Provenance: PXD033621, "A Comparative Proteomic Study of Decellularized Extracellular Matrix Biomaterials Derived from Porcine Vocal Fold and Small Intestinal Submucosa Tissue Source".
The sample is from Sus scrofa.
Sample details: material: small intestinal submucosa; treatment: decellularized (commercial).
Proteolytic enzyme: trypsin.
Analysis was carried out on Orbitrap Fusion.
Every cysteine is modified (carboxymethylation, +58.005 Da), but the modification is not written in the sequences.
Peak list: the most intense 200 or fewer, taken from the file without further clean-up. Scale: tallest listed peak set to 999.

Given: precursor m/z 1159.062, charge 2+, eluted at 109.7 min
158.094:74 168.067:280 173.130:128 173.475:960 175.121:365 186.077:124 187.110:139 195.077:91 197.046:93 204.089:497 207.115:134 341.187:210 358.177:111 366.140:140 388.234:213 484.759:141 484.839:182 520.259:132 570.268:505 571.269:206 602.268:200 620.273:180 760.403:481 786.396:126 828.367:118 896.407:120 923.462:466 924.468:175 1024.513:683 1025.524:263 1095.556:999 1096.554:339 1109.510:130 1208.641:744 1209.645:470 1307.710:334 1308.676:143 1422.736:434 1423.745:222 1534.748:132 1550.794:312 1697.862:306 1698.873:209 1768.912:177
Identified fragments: y1 = 175.121; y3 = 388.234; y7 = 760.403; y8 = 923.462; y9 = 1024.513; y10 = 1095.556; y11 = 1208.641; y12 = 1307.710; y13 = 1422.736; y14 = 1550.794; y15 = 1697.862; y16 = 1768.912; b6 = 620.273; b10 = 1109.510; y1-NH3 = 158.094; b6-H2O = 602.268; a2 = 207.115; y8 isotope = 924.468; y9 isotope = 1025.524; y10 isotope = 1096.554; y11 isotope = 1209.645; y13 isotope = 1423.745; y15 isotope = 1698.873
Best hit: SFEANAFQDVLATYGSLDNVR (secure)
PTMs: none; Cleavages seen: 12 of 20; Observed mass: 2316.109 Da